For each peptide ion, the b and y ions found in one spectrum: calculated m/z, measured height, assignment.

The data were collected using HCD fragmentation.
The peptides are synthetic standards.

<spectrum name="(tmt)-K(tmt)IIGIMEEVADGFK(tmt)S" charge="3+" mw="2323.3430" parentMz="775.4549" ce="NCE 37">
<peak_mz>294.218 350.760 407.302 435.812 463.308 492.355 557.875 587.428 610.376 622.396 667.398 686.917 700.512 736.452 771.970 782.425 813.596 829.484 853.462 857.994 870.618 952.530 983.702 1081.573 1114.742 1210.615 1243.785 1341.656 1372.827 1511.761</peak_mz>
<I>0.08 0.16 0.21 0.45 0.19 0.51 0.34 0.09 0.07 0.64 0.49 1.00 0.07 0.17 0.06 0.29 0.07 0.11 0.42 0.05 0.11 0.14 0.11 0.07 0.04 0.06 0.04 0.04 0.06 0.02</I>
<assignment>"b1²⁺" "b2²⁺" "b3²⁺" "b4²⁺" "y2" "b5²⁺" "b6²⁺" "b1" "y3" "b7²⁺" "y4" "b8²⁺" "b2" "b9²⁺" "b10²⁺" "y5" "b3" "b11²⁺" "y6" "b12²⁺" "b4" "y7" "b5" "y8" "b6" "y9" "b7" "y10" "b8" "y12"</assignment>
</spectrum>

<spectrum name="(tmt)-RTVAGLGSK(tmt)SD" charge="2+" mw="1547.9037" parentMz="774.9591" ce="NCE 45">
<peak_mz>134.045 386.271 487.319 578.335 586.387 657.424 665.367 722.388 835.472 884.552 892.494 963.531 971.584 1062.599</peak_mz>
<I>0.10 1.00 0.19 0.25 0.22 0.15 0.29 0.54 0.25 0.20 0.47 0.43 0.24 0.15</I>
<assignment>"y1" "b1" "b2" "y3" "b3" "b4" "y4" "y5" "y6" "b7" "y7" "y8" "b8" "y9"</assignment>
</spectrum>

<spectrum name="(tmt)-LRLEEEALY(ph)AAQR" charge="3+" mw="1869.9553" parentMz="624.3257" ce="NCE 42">
<peak_mz>175.119 250.181 303.178 306.723 343.254 371.245 374.215 401.186 435.766 445.252 499.355 500.287 535.806 592.348 688.281 713.863 741.482 749.381 801.365 848.929 870.525 872.403 999.567 1001.445 1070.604 1130.488 1183.688</peak_mz>
<I>1.00 0.34 0.22 0.03 0.26 0.36 0.22 0.08 0.31 0.48 0.05 0.78 0.87 0.94 0.45 0.58 0.08 0.16 0.30 0.06 0.06 0.27 0.18 0.07 0.21 0.04 0.07</I>
<assignment>"y1" "b2²⁺" "y2" "b3²⁺" "b1" "b4²⁺" "y3" "y6²⁺" "b5²⁺" "y4" "b2" "b6²⁺" "b7²⁺" "b8²⁺" "y5" "b9²⁺" "b4" "b10²⁺" "y6" "b12²⁺" "b5" "y7" "b6" "y8" "b7" "y9" "b8"</assignment>
</spectrum>

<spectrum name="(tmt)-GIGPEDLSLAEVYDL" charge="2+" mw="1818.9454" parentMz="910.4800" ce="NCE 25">
<peak_mz>247.129 400.276 410.192 457.297 509.261 638.303 683.393 709.340 798.419 911.504 998.536 1111.620 1182.657 1311.699 1410.768</peak_mz>
<I>0.27 0.19 0.58 0.08 0.19 0.08 0.12 0.08 0.38 0.81 0.77 0.96 0.62 1.00 0.77</I>
<assignment>"y2" "b2" "y3" "b3" "y4" "y5" "b5" "y6" "b6" "b7" "b8" "b9" "b10" "b11" "b12"</assignment>
</spectrum>